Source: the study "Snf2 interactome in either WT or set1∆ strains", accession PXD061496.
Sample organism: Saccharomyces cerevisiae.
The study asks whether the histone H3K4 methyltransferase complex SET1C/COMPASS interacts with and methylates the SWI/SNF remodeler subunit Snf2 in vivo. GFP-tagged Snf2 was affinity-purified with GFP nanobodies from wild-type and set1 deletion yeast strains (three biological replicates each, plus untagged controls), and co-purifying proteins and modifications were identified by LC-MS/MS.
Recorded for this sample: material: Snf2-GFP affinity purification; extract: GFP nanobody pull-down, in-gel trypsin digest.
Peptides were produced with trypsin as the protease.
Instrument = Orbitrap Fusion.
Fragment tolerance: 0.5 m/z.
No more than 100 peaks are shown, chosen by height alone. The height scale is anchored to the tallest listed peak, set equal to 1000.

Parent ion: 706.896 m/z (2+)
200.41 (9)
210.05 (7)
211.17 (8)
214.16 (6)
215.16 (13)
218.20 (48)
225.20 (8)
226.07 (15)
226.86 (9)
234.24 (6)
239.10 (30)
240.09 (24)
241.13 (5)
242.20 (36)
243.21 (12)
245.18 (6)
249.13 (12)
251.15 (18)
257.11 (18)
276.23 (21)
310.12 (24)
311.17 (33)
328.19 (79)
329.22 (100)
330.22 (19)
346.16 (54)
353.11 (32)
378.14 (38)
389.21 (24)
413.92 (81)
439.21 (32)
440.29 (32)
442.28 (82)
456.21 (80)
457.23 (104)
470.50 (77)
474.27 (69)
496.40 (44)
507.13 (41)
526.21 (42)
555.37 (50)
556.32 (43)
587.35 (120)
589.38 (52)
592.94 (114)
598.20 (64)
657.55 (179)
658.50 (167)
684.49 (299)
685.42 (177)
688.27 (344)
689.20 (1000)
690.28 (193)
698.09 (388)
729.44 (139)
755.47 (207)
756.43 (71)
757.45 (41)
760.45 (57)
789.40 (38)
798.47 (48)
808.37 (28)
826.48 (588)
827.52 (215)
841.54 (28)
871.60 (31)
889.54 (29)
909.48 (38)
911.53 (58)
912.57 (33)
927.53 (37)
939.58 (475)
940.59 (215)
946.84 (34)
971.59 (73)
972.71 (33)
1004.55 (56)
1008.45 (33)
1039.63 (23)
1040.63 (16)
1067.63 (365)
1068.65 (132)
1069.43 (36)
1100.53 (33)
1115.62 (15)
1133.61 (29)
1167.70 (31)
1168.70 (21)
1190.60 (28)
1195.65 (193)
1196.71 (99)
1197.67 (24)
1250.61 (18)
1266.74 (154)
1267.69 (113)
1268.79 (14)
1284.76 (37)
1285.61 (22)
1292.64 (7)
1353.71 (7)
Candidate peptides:
- RVE[Carbamidomethyl]LEAALQQAK	0.40
- [Carbamidomethyl]-RVELEAALQQAK	0.30
The fragments leave the site open.
Neutral mass: 1411.777 Da
Marked peaks (first sequence): 218.20 y2, 239.10 b2-NH3, 328.19 y3-H2O, 329.22 y3-NH3, 346.16 y3, 413.92 b7(2+), 442.28 b3, 456.21 y4-H2O, 457.23 y4-NH3, 474.27 y4, 555.37 b4, 587.35 y5, 684.49 b5, 698.09 precursor-H2O(2+), 729.44 y7, 755.47 b6, 756.43 b6 M+1, 798.47 a7, 826.48 b7, 827.52 b7 M+1, 841.54 y8-NH3, 911.53 a8, 939.58 b8, 940.59 b8 M+1, 971.59 y9, 972.71 y9 M+1, 1039.63 a9, 1067.63 b9, 1068.65 b9 M+1, 1167.70 a10, 1195.65 b10, 1196.71 b10 M+1, 1266.74 b11, 1267.69 b11 M+1